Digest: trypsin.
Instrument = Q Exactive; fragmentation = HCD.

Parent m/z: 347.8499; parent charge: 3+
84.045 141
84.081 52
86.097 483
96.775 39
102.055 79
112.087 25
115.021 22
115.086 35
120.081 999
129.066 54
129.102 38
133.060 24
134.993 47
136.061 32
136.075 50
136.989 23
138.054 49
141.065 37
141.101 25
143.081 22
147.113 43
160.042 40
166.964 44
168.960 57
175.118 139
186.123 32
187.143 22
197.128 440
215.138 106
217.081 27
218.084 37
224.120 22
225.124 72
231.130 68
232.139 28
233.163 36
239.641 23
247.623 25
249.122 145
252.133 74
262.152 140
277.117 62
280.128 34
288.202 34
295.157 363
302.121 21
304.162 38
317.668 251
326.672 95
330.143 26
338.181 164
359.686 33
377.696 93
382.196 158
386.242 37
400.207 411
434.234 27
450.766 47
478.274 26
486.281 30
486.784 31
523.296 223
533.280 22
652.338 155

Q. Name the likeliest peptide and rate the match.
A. ELFEK(+57.02)YR
Conf.: 90%

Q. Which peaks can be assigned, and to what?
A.
ion	m/z
E-H2O immonium	84.045
L/I immonium	86.097
a1	102.055
R-NH3 immonium	112.087
F immonium	120.081
Y immonium	136.075
y1	175.118
a2	215.138
b2-H2O	225.124
FE-CO internal	249.122
y3++	262.152
FE internal	277.117
y4-H2O++	317.668
y4++	326.672
y2	338.181
y5++	400.207
y3	523.296
y4	652.338

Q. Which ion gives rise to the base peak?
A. m/z 120.081 represents F immonium, namely the immonium ion of phenylalanine.

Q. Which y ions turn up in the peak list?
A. y1, y2, y3, y4 and y5.

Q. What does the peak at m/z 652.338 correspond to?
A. Peak m/z 652.338 -> y4: the last 4 residues (EKYR), charge 1+.

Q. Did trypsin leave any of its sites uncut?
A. No, none.